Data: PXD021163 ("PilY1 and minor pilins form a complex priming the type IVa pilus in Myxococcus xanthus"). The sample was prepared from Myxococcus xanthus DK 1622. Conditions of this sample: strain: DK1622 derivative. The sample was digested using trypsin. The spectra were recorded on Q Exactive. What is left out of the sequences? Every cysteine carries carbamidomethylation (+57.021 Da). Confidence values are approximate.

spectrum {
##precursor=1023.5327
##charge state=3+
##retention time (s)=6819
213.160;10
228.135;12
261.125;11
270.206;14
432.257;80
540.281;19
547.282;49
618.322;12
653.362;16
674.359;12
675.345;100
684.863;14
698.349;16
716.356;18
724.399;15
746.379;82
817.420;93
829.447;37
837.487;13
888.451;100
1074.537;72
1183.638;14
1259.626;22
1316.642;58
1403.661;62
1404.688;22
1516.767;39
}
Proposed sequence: VLWSTELPSAVNALALSGGQWAAAGADGTVR
ID confidence: near certain
Elemental formula: C136H214N38O43
Theoretical neutral mass: 3067.5727 Da
Taxon: Myxococcus xanthus
Precursor neutral mass: 3067.576 Da
Stretches of unproven order: V1-L2, W3-E6, P8-V11, N12-A15, G19-Q20, G28-R31
Fragment matches:
| m/z | ion |
|---|---|
| 432.257 | y4 |
| 547.282 | y5 +D |
| 618.322 | y6 +A |
| 675.345 | y7 +G |
| 746.379 | y8 +A |
| 817.420 | y9 +A |
| 888.451 | y10 +A |
| 1074.537 | y11 +W |
| 1259.626 | y13 +GQ |
| 1316.642 | y14 +G |
| 1403.661 | y15 +S |
| 1516.767 | y16 +L |
| 213.160 | b2 +VL |
| 716.356 | b6 |
| 829.447 | b7 +L |
| 1183.638 | b11 |
| 698.349 | b6-H2O |
| 540.281 | PSAVNA internal |